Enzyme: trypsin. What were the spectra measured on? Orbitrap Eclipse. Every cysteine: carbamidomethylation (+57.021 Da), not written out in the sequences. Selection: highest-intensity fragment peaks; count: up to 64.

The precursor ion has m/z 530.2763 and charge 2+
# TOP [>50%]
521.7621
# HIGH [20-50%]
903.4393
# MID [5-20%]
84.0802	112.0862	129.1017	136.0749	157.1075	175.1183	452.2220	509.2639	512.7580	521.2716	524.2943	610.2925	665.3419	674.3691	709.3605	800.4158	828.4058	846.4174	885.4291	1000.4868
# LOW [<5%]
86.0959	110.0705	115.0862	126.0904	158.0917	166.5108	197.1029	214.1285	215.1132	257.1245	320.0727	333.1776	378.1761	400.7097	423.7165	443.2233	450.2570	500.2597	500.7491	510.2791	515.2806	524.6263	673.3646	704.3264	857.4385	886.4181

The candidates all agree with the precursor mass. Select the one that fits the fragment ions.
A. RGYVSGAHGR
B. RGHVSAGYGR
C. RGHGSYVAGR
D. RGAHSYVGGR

Candidate B, RGHVSAGYGR. In terms of matched b and y ions, the counts are 9 for A, 14 for B, 10 for C and 10 for D.

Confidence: firm
Fragment matches: 110.0705 [H immonium]; 112.0862 [R-NH3 immonium]; 136.0749 [Y immonium]; 157.1075 [y1-H2O]; 158.0917 [y1-NH3]; 175.1183 [y1]; 197.1029 [b2-NH3]; 214.1285 [b2]; 215.1132 [y2-NH3]; 333.1776 [b7²⁺]; 378.1761 [y3-NH3]; 423.7165 [y8²⁺]; 443.2233 [b9²⁺]; 450.2570 [b4]; 452.2220 [y4]; 521.2716 [precursor-H2O²⁺]; 521.7621 [precursor-NH3²⁺]; 610.2925 [y6]; 665.3419 [b7]; 709.3605 [y7]; 800.4158 [a8]; 828.4058 [b8]; 846.4174 [y8]; 857.4385 [a9]; 885.4291 [b9]; 886.4181 [y9-NH3]; 903.4393 [y9]